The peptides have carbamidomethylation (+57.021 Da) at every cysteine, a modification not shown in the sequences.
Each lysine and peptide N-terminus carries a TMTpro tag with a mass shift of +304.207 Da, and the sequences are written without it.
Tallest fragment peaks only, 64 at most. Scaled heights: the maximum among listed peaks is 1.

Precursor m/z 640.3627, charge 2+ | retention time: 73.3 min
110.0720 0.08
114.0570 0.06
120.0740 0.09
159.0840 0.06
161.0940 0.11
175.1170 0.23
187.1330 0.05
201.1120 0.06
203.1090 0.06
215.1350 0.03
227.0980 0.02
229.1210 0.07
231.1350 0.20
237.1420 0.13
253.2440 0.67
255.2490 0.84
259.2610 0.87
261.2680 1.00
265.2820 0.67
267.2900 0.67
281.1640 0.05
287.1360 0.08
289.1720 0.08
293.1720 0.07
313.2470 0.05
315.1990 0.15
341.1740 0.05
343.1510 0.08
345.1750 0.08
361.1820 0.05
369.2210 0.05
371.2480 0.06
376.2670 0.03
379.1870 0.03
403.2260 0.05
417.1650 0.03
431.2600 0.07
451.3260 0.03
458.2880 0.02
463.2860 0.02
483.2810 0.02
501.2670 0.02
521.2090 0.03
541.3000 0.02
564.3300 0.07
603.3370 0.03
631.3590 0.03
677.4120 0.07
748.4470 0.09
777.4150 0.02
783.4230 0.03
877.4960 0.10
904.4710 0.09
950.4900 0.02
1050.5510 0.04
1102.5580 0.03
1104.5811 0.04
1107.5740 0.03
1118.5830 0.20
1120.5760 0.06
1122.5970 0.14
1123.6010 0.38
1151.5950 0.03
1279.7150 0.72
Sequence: ASTLAEVER
Certainty: likely
Precursor neutral mass: 1278.711 Da
Explained peaks: 175.1170 y1; 287.1360 y2-17; 403.2260 y3; 463.2860 b2; 564.3300 b3; 631.3590 precursor-18^2; 677.4120 b4; 748.4470 b5; 877.4960 b6; 904.4710 y8; 1279.7150 precursor

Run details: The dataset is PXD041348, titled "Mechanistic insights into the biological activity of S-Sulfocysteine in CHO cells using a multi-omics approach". The sample under study is from Cricetulus griseus. Sample details: run type: fraction series; strain: CHO-K1 GS; material: cells; extract: tryptic peptides, high pH reversed-phase fraction; fraction: fraction 1. Protease for the digest: trypsin. Acquired on timsTOF Pro.